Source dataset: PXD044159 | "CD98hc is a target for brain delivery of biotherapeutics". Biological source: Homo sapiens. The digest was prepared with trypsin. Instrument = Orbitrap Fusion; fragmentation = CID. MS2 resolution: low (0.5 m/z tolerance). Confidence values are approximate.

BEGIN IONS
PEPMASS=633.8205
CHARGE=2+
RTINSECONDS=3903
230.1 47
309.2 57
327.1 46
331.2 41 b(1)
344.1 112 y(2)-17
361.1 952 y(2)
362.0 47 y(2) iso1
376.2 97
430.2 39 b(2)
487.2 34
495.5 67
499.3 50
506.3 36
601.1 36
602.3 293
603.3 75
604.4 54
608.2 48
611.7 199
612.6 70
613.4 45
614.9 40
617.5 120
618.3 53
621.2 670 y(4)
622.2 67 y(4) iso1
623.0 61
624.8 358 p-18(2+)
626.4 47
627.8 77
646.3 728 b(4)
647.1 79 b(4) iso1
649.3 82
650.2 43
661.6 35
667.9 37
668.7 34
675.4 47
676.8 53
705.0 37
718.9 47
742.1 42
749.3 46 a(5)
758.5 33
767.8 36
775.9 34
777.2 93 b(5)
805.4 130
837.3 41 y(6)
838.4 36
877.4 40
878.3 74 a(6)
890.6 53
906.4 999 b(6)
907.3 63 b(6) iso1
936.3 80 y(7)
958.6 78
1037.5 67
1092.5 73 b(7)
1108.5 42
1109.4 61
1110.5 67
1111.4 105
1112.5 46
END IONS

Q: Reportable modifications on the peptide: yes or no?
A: Yes. On the peptide: a TMT 6/10/11-plex tag on the N-terminus.

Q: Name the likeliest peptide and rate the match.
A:
- [TMT6plex]-TVTDMEWR: firm

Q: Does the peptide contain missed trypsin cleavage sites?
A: Count: 0.

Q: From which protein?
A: EMILIN-1 (EMILIN1, Q9Y6C2), residues 112 to 119.

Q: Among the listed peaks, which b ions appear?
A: b1, b2, b4, b5, b6 and b7.